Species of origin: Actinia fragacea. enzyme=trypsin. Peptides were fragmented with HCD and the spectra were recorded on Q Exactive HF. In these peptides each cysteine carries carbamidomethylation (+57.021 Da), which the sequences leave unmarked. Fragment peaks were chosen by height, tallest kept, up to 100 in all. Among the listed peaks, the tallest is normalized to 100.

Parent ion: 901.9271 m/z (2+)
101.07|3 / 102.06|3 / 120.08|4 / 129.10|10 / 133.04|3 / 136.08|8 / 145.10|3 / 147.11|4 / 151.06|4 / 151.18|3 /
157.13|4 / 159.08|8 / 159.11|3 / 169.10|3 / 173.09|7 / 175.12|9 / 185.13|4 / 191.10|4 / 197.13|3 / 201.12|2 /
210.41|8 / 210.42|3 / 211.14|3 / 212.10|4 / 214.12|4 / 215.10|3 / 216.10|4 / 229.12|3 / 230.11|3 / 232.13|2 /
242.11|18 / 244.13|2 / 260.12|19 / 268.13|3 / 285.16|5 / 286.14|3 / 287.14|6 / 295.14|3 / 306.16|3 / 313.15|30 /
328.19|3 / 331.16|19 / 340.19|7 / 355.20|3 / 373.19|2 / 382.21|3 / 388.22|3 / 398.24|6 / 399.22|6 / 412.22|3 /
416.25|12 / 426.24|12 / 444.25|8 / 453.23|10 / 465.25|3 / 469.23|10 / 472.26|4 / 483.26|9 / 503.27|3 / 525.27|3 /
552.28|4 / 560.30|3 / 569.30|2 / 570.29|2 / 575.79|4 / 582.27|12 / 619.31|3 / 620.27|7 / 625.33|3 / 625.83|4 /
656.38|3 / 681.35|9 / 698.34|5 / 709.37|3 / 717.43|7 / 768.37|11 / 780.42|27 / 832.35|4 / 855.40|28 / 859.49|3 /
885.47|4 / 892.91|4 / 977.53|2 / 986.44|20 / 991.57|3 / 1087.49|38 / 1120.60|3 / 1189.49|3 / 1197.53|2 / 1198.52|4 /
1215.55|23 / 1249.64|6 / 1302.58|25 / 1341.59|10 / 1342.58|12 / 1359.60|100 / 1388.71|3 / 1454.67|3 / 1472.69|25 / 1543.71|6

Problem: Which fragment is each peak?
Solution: y12 1359.60, y9 1087.49, b4-H2O 313.15, y7 855.40, y11 1302.58, y13 1472.69, y10 1215.55, y8 986.44, b3 260.12, b4 331.16, b3-H2O 242.11, a5 416.25, y12-NH3 1342.58, b5-H2O 426.24, y4 582.27, y6 768.37, y3 453.23, y12-H2O 1341.59, y1 175.12, b6-H2O 483.26, b2 159.08, b5 444.25, internal TA 173.09, b8-H2O 698.34, internal QT-H2O 212.10, y10-NH3 1198.52, F immonium 120.08, internal SQ 216.10, internal AI 185.13, precursor-H2O(2+) 892.91, internal AI-CO 157.13, y13-H2O 1454.67, internal QT 230.11, Q immonium 101.07, E immonium 102.06, y2 306.16, internal TA-CO 145.10, internal VE 229.12, b7-H2O 570.29, a3 232.13, internal VE-CO 201.12

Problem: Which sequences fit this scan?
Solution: TGTAIGSQTMSSVEFMR, probability 0.99